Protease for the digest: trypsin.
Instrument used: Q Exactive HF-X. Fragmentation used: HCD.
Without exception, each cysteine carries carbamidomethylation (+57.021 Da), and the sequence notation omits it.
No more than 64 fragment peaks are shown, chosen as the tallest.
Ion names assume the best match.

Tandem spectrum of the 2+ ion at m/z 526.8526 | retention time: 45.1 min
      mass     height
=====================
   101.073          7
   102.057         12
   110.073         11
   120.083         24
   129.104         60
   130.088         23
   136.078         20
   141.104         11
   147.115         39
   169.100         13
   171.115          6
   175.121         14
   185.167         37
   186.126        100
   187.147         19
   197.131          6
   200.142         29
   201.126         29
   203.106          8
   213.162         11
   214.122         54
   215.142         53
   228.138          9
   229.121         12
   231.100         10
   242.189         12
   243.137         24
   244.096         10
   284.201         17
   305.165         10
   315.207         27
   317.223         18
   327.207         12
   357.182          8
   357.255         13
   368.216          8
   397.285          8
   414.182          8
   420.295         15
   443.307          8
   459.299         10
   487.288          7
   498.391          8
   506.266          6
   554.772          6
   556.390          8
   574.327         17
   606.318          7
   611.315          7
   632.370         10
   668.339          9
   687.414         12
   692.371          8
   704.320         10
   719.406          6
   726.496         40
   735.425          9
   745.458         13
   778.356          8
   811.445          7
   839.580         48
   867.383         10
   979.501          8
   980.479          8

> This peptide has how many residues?
It has 10 residues.

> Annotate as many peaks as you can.
147.115: y1, 315.207: y3, 443.307: y4, 556.390: y5, 726.496: y7, 839.580: y8, 420.295: y8^2+, 214.122: b2, 327.207: b3, 129.104: y1-H2O, 130.088: y1-NH3, 200.142: y2-H2O, 201.126: y2-NH3, 186.126: a2, 284.201: internal LGL, 397.285: internal LGLL

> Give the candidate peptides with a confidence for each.
#1 NVLGLLKPAK: near certain

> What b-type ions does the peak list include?
b2 and b3.